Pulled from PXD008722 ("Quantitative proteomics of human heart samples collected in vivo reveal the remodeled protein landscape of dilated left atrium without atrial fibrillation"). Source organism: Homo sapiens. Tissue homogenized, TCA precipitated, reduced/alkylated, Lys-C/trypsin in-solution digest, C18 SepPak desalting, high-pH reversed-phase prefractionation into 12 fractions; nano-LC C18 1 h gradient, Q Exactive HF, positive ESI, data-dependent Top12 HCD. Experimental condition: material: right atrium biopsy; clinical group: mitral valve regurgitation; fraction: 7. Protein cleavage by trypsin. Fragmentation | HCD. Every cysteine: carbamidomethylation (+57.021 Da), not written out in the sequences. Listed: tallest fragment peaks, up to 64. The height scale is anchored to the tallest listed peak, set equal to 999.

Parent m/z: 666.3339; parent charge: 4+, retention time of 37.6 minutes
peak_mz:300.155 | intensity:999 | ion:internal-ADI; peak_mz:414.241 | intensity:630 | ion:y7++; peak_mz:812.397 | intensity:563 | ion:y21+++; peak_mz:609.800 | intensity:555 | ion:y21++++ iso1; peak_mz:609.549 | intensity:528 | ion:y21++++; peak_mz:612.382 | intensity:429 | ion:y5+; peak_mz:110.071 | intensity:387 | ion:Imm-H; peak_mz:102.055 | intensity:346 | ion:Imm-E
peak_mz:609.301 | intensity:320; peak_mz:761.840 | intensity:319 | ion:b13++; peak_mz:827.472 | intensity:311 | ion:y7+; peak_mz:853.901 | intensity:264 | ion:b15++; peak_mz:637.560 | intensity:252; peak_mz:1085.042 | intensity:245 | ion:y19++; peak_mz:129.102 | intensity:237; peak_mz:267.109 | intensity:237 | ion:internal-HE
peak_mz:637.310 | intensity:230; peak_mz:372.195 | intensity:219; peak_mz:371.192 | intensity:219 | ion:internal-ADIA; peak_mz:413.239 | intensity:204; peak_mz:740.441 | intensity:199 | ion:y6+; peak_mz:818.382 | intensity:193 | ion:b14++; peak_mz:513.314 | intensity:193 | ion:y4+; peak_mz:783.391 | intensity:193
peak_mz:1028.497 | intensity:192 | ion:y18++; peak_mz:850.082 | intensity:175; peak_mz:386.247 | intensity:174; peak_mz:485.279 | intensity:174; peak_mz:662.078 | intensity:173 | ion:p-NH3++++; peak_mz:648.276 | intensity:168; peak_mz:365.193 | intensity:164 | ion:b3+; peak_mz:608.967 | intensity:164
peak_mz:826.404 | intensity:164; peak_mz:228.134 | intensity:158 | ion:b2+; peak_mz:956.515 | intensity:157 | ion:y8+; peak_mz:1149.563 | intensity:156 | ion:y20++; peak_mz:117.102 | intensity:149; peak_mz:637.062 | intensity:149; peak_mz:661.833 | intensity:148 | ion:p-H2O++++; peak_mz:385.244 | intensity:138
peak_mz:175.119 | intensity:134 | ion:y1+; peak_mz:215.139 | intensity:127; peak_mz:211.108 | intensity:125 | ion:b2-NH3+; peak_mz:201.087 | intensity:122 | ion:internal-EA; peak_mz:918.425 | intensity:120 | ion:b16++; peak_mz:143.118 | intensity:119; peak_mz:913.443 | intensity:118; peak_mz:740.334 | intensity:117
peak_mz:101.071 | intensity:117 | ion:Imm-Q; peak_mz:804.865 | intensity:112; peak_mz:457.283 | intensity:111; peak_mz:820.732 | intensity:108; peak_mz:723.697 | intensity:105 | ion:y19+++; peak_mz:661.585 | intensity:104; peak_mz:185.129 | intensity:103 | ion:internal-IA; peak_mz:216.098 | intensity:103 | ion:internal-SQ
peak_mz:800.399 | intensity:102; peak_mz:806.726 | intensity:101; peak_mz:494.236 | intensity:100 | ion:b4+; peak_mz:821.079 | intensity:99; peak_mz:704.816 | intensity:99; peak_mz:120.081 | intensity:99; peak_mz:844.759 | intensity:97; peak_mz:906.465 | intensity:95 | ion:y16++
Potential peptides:
#1 VQHELDEAEERADIAESQVN[Ammonia-loss]KLR | moderate